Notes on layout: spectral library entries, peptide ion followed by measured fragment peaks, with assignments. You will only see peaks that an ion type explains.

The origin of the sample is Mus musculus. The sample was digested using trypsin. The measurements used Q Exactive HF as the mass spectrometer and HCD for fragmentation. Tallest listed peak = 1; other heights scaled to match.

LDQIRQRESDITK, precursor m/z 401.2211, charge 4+
x = 129.1024; h = 1.00; label = y1-H2O
x = 130.0865; h = 0.58; label = y1-NH3
x = 147.1130; h = 0.59; label = y1
x = 201.1239; h = 0.07; label = a2
x = 230.1503; h = 0.07; label = y2-H2O
x = 248.1611; h = 0.21; label = y2
x = 361.2451; h = 0.11; label = y3
x = 458.5872; h = 0.27; label = y11+++
x = 496.9307; h = 1.00; label = y12+++
x = 520.2809; h = 0.06; label = b8++
x = 558.2903; h = 0.05; label = y9-NH3++
x = 563.7965; h = 0.07; label = b9++
x = 614.8300; h = 0.12; label = y10-NH3++
x = 621.3154; h = 0.49; label = b10++
How sure: secure

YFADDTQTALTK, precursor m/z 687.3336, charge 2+
x = 101.0718; h = 0.04; label = imm(Q)
x = 120.0811; h = 0.39; label = imm(F)
x = 129.1022; h = 0.13; label = y1-H2O
x = 130.0865; h = 0.07; label = y1-NH3
x = 136.0757; h = 0.83; label = imm(Y)
x = 147.1130; h = 0.15; label = y1
x = 187.0729; h = 0.03; label = AD internal
x = 191.1193; h = 0.04; label = FA-CO internal
x = 215.1405; h = 0.03; label = LT internal
x = 219.1144; h = 0.05; label = FA internal
x = 230.1152; h = 0.03; label = TQ internal
x = 248.1604; h = 0.11; label = y2
x = 283.1439; h = 1.00; label = a2
x = 311.1383; h = 0.29; label = b2
x = 361.2459; h = 0.06; label = y3
x = 382.1789; h = 0.03; label = b3
x = 432.2834; h = 0.08; label = y4
x = 533.3300; h = 0.08; label = y5
x = 643.3841; h = 0.04; label = y6-H2O
x = 644.3621; h = 0.06; label = y6-NH3
x = 661.3918; h = 0.06; label = y6
x = 762.4388; h = 0.12; label = y7
x = 877.4645; h = 0.12; label = y8
x = 974.4819; h = 0.03; label = y9-H2O
x = 992.4891; h = 0.21; label = y9
x = 1045.5140; h = 0.07; label = y10-H2O
x = 1063.5266; h = 0.58; label = y10
x = 1210.5984; h = 0.08; label = y11
How sure: secure